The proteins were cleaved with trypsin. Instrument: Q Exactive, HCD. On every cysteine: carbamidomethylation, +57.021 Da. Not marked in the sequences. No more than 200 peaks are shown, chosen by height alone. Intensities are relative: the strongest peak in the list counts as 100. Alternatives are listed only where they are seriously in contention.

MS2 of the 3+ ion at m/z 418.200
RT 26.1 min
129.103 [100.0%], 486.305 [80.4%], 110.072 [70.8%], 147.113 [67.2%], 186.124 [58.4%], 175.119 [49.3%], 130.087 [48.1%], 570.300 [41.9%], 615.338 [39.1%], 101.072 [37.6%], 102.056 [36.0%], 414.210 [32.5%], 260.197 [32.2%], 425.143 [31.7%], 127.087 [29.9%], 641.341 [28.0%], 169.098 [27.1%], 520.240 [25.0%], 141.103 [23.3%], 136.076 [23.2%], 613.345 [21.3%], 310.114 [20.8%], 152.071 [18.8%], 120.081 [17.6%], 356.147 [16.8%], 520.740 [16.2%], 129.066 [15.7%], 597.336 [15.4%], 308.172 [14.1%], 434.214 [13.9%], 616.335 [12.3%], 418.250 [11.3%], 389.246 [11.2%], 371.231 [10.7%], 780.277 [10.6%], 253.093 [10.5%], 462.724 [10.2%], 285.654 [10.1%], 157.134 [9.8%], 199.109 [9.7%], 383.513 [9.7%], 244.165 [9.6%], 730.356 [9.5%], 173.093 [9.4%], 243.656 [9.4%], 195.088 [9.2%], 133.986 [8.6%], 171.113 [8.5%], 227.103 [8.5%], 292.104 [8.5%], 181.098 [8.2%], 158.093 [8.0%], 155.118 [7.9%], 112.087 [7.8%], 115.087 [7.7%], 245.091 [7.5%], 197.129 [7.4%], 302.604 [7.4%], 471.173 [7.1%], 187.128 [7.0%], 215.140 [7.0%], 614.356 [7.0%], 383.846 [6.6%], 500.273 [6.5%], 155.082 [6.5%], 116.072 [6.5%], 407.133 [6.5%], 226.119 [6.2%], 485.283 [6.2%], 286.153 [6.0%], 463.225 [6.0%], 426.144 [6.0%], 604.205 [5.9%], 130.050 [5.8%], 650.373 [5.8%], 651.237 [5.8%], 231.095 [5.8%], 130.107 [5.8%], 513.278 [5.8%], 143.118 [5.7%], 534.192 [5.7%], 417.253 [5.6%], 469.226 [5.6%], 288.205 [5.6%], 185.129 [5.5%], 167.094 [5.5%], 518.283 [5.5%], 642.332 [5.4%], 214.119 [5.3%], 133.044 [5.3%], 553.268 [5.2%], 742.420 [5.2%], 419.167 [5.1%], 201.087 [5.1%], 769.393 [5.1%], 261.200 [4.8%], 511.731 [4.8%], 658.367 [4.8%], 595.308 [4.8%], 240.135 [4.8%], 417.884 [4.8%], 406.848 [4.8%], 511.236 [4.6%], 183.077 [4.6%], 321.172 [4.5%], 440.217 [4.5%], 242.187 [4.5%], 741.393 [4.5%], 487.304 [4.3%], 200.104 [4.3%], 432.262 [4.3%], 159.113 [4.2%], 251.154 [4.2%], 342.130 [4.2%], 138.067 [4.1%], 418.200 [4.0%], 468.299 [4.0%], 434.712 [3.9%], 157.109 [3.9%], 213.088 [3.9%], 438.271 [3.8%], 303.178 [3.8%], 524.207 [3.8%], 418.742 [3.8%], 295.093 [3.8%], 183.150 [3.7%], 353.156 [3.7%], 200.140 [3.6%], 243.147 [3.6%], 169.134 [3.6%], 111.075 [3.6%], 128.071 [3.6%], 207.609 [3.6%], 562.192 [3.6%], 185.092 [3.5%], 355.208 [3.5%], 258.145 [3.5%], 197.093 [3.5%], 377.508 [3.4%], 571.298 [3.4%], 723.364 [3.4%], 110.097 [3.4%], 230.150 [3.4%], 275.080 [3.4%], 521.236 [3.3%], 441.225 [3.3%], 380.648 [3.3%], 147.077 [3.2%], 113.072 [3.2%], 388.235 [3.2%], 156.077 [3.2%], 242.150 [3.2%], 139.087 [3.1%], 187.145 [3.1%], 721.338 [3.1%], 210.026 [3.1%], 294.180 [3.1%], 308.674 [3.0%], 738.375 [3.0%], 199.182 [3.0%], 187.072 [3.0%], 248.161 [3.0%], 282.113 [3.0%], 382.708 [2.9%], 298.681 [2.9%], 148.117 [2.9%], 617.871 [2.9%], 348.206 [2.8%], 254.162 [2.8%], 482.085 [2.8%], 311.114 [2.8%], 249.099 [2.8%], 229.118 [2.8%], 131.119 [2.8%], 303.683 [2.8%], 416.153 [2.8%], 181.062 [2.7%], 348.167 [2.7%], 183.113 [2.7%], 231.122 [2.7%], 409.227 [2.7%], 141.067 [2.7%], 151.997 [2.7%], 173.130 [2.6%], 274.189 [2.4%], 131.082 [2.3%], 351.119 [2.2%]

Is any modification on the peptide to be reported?
No, none to report.

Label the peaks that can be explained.
y1 +K 147.113 | y2 +I 260.197 | y4 +EE 518.283 | y5 +P 615.338 | y5++ 308.172 | y6 +D 730.356 | y7++ +H 434.214 | y8++ +G 462.724 | y9++ +D 520.240 | b2 +NV 214.119 | y1-H2O 129.103 | y1-NH3 130.087 | y2-H2O 242.187 | y3-H2O 371.231 | y4-H2O 500.273 | y9-H2O++ 511.236 | y9-NH3++ 511.731 | b2-NH3 197.093 | a2 186.124 | precursor+++ 418.200 | DGH internal 310.114 | DPE internal 342.130 | PEE internal 356.147 | DGHD internal 425.143 | DPEE internal 471.173 | imm E 102.056 | imm H 110.072 | imm H isotope 111.075 | y1-H2O isotope 130.107 | y1 isotope 148.117 | a2 isotope 187.128 | y2 isotope 261.200 | y5++ isotope 308.674 | DGH internal isotope 311.114 | DGHD internal isotope 426.144 | y7++ isotope 434.712 | y8++ isotope 463.225 | y9++ isotope 520.740

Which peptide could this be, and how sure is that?
NVDGHDPEEIK, 99%
Another precursor seems to contribute: REQVGAQPTLR (3+), giving y1 175.119 | b2 286.153 | y2 288.205 | b3 414.210 | y4 486.305 | b4 513.278 | b5 570.300 | b6 641.341 | y7 742.420 | b7 769.393